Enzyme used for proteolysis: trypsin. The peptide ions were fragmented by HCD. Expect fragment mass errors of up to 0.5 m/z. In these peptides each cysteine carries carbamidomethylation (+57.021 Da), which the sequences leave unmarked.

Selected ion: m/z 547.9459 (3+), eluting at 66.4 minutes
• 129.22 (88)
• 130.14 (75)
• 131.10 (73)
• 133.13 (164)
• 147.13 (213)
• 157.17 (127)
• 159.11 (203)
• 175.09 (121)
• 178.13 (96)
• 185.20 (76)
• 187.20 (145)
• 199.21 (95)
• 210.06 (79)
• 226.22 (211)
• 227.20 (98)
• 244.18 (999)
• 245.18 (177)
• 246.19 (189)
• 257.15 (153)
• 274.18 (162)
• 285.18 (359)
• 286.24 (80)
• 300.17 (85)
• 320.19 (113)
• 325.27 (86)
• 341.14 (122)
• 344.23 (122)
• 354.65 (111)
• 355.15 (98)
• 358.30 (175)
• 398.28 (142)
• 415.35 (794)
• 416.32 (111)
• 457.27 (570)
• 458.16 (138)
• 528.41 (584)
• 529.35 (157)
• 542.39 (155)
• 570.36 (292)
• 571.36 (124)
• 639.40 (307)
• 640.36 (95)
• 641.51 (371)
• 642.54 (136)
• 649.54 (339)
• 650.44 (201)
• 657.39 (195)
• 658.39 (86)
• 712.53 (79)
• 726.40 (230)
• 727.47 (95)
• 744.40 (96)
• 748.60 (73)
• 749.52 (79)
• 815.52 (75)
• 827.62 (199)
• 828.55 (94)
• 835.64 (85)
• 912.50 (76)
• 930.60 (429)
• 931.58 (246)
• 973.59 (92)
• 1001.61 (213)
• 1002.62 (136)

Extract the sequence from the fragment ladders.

The precursor sits at m/z 547.9459 with charge 3+, so the neutral mass is 1640.816 Da.

The y ions, taken from the C-terminus, build up from water plus a proton (19.018):
y1 147.13: +128.11 = K/Q
y2 244.18: +97.05 = P
y3 358.30: +114.12 = N
y4 415.35: +57.05 = G
y5 528.41: +113.06 = L/I
y6 641.51: +113.10 = L/I
y7 712.53: +71.02 = A
y8 827.62: +115.09 = D
MH+ - last y ion: 814.20 = a gap that this step does not resolve

Series: b; read from: N-terminus; start: a proton (1.007):
b2 285.18: +284.17 = maybe F + H, or H + M(+15.99), or K/Q + R; order not shown
b4 457.27: +172.09 = maybe A + T, or D + G; order not shown
b5 570.36: +113.09 = L/I
b6 657.39: +87.03 = S
b7 744.40: +87.01 = S
b8 815.52: +71.12 = A
b9 930.60: +115.08 = D
b10 1001.61: +71.01 = A

That gives {284.17}{172.09}LSSADALLGNP(K/Q); these steps do not settle the rest. Any L could be I.

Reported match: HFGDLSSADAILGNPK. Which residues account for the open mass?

The gap of 284.17 is HF, calculated 284.127.
The gap of 172.09 is GD, calculated 172.048.
Peptide mass: 1640.816 Da (calculated).

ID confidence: very high, 99%
Fragment assignments: y1-H2O 129.22 | y1 147.13 | y2-H2O 226.22 | y2 244.18 | a2 257.15 | b2 285.18 | y3 358.30 | y4-NH3 398.28 | y4 415.35 | y4 M+1 416.32 | b4 457.27 | b4 M+1 458.16 | y5 528.41 | y5 M+1 529.35 | b5 570.36 | b5 M+1 571.36 | b6-H2O 639.40 | b6-H2O M+1 640.36 | y6 641.51 | y6 M+1 642.54 | b6 657.39 | b6 M+1 658.39 | y7 712.53 | b7-H2O 726.40 | b7-H2O M+1 727.47 | b7 744.40 | b15++ 748.60 | b8 815.52 | y8 827.62 | y8 M+1 828.55 | b9-H2O 912.50 | b9 930.60 | b9 M+1 931.58 | b10 1001.61 | b10 M+1 1002.62